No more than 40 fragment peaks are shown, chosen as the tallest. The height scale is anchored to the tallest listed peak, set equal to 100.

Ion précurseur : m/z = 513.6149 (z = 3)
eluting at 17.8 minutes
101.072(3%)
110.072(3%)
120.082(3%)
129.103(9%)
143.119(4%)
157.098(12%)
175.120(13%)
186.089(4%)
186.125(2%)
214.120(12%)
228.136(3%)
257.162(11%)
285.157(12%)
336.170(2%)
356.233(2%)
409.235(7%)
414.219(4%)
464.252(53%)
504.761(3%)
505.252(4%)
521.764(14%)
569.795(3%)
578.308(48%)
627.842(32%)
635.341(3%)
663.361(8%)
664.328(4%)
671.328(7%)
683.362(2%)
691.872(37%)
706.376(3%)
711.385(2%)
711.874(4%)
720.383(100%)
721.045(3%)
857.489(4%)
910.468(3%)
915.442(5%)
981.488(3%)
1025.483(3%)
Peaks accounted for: 175.120 = y1 +R, 409.235 = y3 +PH, 464.252 = y8^2+, 521.764 = y9^2+ +D, 578.308 = y10^2+ +L, 627.842 = y11^2+ +V, 663.361 = y12^2+ +A, 691.872 = y13^2+ +G, 720.383 = y14^2+ +G, 157.098 = b2 +VG, 214.120 = b3 +G, 285.157 = b4 +A, 635.341 = y5-NH3, 706.376 = y6-NH3, 910.468 = y8-NH3, 569.795 = y10-NH3^2+, 683.362 = y13-NH3^2+, 711.874 = y14-NH3^2+, 129.103 = a2, 186.125 = a3, 257.162 = a4, 186.089 = int. GGA, 228.136 = int. GAV, 110.072 = imm H, 120.082 = imm F
Ranked matches: {"VGGAVLDGFASRPHR": "very high, 99%"}
Formula: C67H107N23O19; Precursor mass error: +7.5 ppm; Protein: DNA ligase (ligA, A0A4P6HS16); Protein positions: 64-78; Measured neutral mass: 1537.823 Da; Order not shown by the fragments: G8-R12, P13-H14

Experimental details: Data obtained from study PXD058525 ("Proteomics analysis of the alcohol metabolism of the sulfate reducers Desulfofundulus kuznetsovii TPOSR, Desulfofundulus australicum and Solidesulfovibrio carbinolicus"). The sample: material: cells; genotype: wild type; treatment: electron donor: ethanol; dose: 20 mM; medium: sulfate basal medium with cobalt and vitamin B12; time: mid-exponential phase. Proteins were digested with trypsin. For these measurements the instrument was Orbitrap Exploris 480 and fragmentation was done by HCD.